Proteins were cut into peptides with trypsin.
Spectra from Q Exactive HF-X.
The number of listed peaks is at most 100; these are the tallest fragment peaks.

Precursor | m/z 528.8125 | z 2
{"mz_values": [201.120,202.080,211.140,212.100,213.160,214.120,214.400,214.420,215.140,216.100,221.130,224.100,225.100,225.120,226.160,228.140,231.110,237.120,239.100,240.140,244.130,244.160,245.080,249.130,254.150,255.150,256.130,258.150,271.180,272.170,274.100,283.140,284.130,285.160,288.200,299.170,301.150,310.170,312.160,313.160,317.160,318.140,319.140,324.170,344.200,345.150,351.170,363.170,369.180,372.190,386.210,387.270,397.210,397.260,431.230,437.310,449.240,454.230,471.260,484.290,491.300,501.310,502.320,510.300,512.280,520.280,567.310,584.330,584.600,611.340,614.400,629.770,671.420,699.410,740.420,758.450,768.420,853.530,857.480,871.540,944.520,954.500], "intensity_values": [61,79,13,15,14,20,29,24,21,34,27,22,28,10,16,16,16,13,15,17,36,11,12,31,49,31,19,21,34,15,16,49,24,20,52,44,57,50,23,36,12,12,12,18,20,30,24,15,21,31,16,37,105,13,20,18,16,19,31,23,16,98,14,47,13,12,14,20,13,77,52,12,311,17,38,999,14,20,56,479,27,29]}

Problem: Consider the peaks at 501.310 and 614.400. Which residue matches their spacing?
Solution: The separation is 113.090, consistent with leucine or isoleucine (L/I) at residue mass 113.084.

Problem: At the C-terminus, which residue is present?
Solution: Arginine, R.

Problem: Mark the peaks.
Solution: 288.200 = y2 | 387.270 = y3 | 501.310 = y4 | 614.400 = y5 | 671.420 = y6 | 758.450 = y7 | 871.540 = y8 | 299.170 = b3 | 386.210 = b4 | 484.290 = y4-NH3 | 853.530 = y8-H2O | 491.300 = y9-H2O 2+ | 369.180 = b4-NH3 | 271.180 = a3 | 213.160 = int VL | 214.120 = int NV | 372.190 = int SGLN

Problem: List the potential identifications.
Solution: GQISGLNVLR
Estimated probability: 99%
Competing matches: none

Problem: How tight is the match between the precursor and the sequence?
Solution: The calculated value is m/z 528.8116, and the resulting error is +1.6 ppm.